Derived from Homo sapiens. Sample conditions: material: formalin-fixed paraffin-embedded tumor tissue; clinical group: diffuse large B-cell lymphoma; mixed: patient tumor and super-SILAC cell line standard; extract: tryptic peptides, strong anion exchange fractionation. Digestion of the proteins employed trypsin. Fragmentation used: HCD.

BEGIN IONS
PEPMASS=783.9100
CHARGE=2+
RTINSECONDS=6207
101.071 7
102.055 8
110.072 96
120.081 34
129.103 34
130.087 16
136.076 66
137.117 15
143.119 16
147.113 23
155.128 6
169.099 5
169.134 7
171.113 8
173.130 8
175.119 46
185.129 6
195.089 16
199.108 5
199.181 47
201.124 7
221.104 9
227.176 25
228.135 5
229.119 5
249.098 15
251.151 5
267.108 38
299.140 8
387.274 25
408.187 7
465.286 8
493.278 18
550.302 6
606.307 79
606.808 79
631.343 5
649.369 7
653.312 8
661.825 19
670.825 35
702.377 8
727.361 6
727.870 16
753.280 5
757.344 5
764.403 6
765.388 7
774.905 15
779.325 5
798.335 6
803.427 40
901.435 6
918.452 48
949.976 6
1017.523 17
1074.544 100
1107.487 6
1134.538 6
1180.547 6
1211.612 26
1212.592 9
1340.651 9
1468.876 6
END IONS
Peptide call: LIEHGVN(+0.98)TAEDLVR
Confidence: confident, 99%
Modified residues: deamidation on N7
Formula: C67H111N19O24
Error: +0.3 ppm
Cleavages seen: 11 of 13
From protein: Cytokine receptor-like factor 3 (CRLF3, Q8IUI8)
Taxon: Homo sapiens
Precursor neutral mass: 1565.805 Da
Identified fragments: 1074.54 = y10 | 110.07 = imm(H) | 606.81 = y11^2 13C | 606.31 = y11^2 | 918.45 = y8 | 199.18 = a2 | 175.12 = y1 | 803.43 = y7 | 267.11 = internal-EH | 670.83 = y12^2 | 1211.61 = y11 | 387.27 = y3 | 227.18 = b2 | 661.83 = y12-H2O^2 | 493.28 = b4 | 1017.52 = y9 | 195.09 = internal-HG | 774.91 = p-H2O^2 | 249.10 = internal-EH-H2O | 1340.65 = y12 | 102.06 = imm(E) | 465.29 = a4 | 702.38 = y6 | 201.12 = internal-DL-CO | 649.37 = b6 | 727.36 = y13^2 | 550.30 = b5 | 901.44 = y8-NH3 | 1180.55 = b11 | 764.40 = b7 | 229.12 = internal-DL | 631.34 = y5